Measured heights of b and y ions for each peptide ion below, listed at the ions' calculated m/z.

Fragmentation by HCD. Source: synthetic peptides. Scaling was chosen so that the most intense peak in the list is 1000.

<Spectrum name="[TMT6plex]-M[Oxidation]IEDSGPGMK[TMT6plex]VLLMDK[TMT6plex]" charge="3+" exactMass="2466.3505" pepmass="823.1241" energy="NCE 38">
<mz>376.276 377.206 474.293 490.290 491.303 619.332 622.343 652.922 718.443 734.359 735.427 760.896 795.480 810.430 823.991 848.511 866.973 867.507 878.413 923.515 925.020 947.580 989.541 1046.083 1304.838</mz>
<i>1000 122 22 33 178 33 244 78 11 56 211 67 122 44 222 178 33 278 11 11 56 89 44 67 11</i>
<annotation>"y1" "b1" "y6(2+)" "b2" "y2" "b3" "y3" "y7(2+)" "y8(2+)" "b4" "y4" "b10(2+)" "y10(2+)" "b11(2+)" "y11(2+)" "y5" "b12(2+)" "y12(2+)" "b6" "b13(2+)" "y13(2+)" "y6" "y14(2+)" "y15(2+)" "y7"</annotation>
</Spectrum>

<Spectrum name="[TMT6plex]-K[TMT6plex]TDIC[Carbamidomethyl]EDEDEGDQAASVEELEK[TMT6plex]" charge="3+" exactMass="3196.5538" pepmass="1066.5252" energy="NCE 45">
<mz>294.218 344.742 376.276 402.255 458.797 505.318 538.812 587.428 602.835 603.334 618.402 660.847 688.476 725.368 747.445 782.882 803.503 847.403 876.488 916.587 933.427 975.556 997.457 1062.588 1076.617 1133.625 1204.662 1205.660 1320.687 1411.650 1449.730 1564.756 1693.799</mz>
<i>50 30 470 1000 60 280 130 160 20 90 190 440 40 80 120 240 510 50 150 70 80 60 20 70 30 50 20 40 80 20 20 30 10</i>
<annotation>"b1(2+)" "b2(2+)" "y1" "b3(2+)" "b4(2+)" "y2" "b5(2+)" "b1" "y9(2+)" "b6(2+)" "y3" "b7(2+)" "b2" "b8(2+)" "y4" "b9(2+)" "b3" "b10(2+)" "y5" "b4" "b12(2+)" "y6" "b13(2+)" "y7" "b5" "y8" "y9" "b6" "b7" "b21(2+)" "b8" "b9" "b10"</annotation>
</Spectrum>

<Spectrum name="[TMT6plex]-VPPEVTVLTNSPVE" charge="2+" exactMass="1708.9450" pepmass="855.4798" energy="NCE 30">
<mz>148.060 247.129 329.239 344.182 426.291 431.214 545.257 646.304 652.387 751.455 852.503 951.571 1064.655 1165.703 1279.746 1366.778 1381.721</mz>
<i>20 100 290 1000 20 230 20 40 70 130 210 300 260 130 120 210 20</i>
<annotation>"y1" "y2" "b1" "y3" "b2" "y4" "y5" "y6" "b4" "b5" "b6" "b7" "b8" "b9" "b10" "b11" "y13"</annotation>
</Spectrum>

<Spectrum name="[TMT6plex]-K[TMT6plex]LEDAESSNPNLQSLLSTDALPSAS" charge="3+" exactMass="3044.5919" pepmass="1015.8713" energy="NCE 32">
<mz>177.087 264.119 361.172 415.281 472.794 474.256 572.834 587.428 616.350 659.866 700.512 716.888 765.414 822.436 829.555 878.978 943.007 944.582 986.523 1043.065 1099.607 1143.123 1144.661 1231.693 1251.160 1286.679 1318.725 1343.221 1432.768 1643.864 1756.948</mz>
<i>30 70 1000 10 50 70 50 30 40 60 10 610 40 410 20 350 270 90 180 130 150 30 50 20 120 90 20 20 130 10 10</i>
<annotation>"y2" "y3" "y4" "b3(2+)" "b4(2+)" "y5" "b6(2+)" "b1" "b7(2+)" "b8(2+)" "b2" "b9(2+)" "b10(2+)" "b11(2+)" "b3" "b12(2+)" "b13(2+)" "b4" "b14(2+)" "b15(2+)" "b16(2+)" "b17(2+)" "b6" "b7" "b19(2+)" "b20(2+)" "b8" "b21(2+)" "b9" "b11" "b12"</annotation>
</Spectrum>

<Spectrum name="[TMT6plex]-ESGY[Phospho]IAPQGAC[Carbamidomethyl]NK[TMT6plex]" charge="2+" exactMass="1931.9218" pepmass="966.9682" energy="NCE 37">
<mz>359.213 376.276 446.245 490.319 502.263 503.266 537.782 650.349 721.386 746.296 778.408 859.380 906.466 930.417 1003.519 1074.556 1155.528 1187.640 1283.587 1574.724</mz>
<i>430 320 170 200 60 200 30 280 110 550 360 410 110 530 1000 370 60 90 40 40</i>
<annotation>"b1" "y1" "b2" "y2" "y7(2+)" "b3" "y8(2+)" "y3" "y4" "b4" "y5" "b5" "y6" "b6" "y7" "y8" "b8" "y9" "b10" "y12"</annotation>
</Spectrum>

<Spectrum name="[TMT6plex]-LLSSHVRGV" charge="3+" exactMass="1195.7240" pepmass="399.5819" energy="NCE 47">
<mz>118.086 175.108 284.172 331.209 343.254 430.277 456.338 543.370 567.336 630.402 654.368 741.400</mz>
<i>20 20 60 350 1000 320 300 120 70 40 20 30</i>
<annotation>"y1" "y2" "y5(2+)" "y3" "b1" "y4" "b2" "b3" "y5" "b4" "y6" "y7"</annotation>
</Spectrum>

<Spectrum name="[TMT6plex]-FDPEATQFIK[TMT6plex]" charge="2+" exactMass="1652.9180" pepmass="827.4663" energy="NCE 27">
<mz>376.276 377.239 489.360 492.266 581.837 636.428 718.361 764.487 789.398 865.534 890.446 936.572 1018.504 1162.667 1165.573 1277.694 1278.657</mz>
<i>190 90 60 1000 10 50 50 30 40 40 20 40 20 390 30 40 50</i>
<annotation>"y1" "b1" "y2" "b2" "y8(2+)" "y3" "b4" "y4" "b5" "y5" "b6" "y6" "b7" "y8" "b8" "y9" "b9"</annotation>
</Spectrum>